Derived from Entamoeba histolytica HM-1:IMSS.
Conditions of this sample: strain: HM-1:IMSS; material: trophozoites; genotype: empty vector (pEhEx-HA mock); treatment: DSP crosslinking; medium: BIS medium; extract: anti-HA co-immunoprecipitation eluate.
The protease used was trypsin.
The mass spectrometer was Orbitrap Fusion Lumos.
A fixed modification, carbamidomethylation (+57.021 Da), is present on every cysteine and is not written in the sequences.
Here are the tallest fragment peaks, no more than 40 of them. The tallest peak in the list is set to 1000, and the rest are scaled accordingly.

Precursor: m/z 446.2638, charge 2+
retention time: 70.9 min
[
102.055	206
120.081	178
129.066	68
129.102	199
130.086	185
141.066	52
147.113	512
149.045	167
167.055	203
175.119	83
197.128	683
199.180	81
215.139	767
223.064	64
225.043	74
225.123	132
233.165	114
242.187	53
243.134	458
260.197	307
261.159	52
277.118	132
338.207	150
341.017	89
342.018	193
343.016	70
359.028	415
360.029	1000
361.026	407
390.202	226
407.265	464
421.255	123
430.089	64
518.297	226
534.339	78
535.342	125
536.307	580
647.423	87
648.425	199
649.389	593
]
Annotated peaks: a2 = 215.14, y5 = 649.39, y4 = 536.31, y1 = 147.11, y3 = 407.27, b2 = 243.13, y2 = 260.20, internal-LEF = 390.20, y4-H2O = 518.30, a1 = 102.06, y1-H2O = 129.10, y1-NH3 = 130.09, Imm-F = 120.08, b3-H2O = 338.21, internal-EF = 277.12, b2-H2O = 225.12, internal-FL-CO = 233.17, y2-H2O = 242.19, internal-FL = 261.16
Sequence: ELLEFLK
Confidence: 99%
Not ruled out: none found
Chemical formula: C43H70N8O12
Monoisotopic mass: 890.5113 Da
Bonds covered: 5 of 6
Protein: GDP-Man:Man(3)GlcNAc(2)-PP-Dol alpha-1,2-mannosyltransferase (EHI_093950, C4LYI6)
Position in protein: 439-445
Observed mass: 890.513 Da